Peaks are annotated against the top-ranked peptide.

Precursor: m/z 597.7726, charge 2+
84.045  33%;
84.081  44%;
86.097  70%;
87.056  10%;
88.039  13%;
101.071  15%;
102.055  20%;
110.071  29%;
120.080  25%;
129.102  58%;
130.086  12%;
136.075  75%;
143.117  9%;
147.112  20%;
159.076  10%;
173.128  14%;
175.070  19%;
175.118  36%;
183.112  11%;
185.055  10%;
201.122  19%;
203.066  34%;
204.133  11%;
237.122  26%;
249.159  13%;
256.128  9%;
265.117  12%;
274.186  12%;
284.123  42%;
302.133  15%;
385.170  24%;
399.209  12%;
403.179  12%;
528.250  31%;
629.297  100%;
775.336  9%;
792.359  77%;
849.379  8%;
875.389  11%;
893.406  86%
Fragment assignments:
imm E-18: 84.045
a1: 88.039
imm E: 102.055
imm H: 110.071
imm Y: 136.075
internal-VT-28: 173.128
a2: 175.070
y1: 175.118
internal-VT-18: 183.112
b2-18: 185.055
internal-VT: 201.122
b2: 203.066
internal-TY-28: 237.122
internal-TY: 265.117
b3-18: 284.123
b3: 302.133
b4-18: 385.170
y3: 399.209
b4: 403.179
y4: 528.250
y5: 629.297
y6-17: 775.336
y6: 792.359
y7-18: 875.389
y7: 893.406
Plausible peptides:
1. DSVTYTEH[Oxidation]AR - 75%
Neutral mass: 1193.531 Da

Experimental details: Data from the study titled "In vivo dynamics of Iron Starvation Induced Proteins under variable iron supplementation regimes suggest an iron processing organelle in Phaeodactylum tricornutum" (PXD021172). Species sampled: Phaeodactylum tricornutum. Recorded for this sample: material: cells. For digestion, trypsin was used. The mass spectrometer used for acquisition was Q Exactive Plus.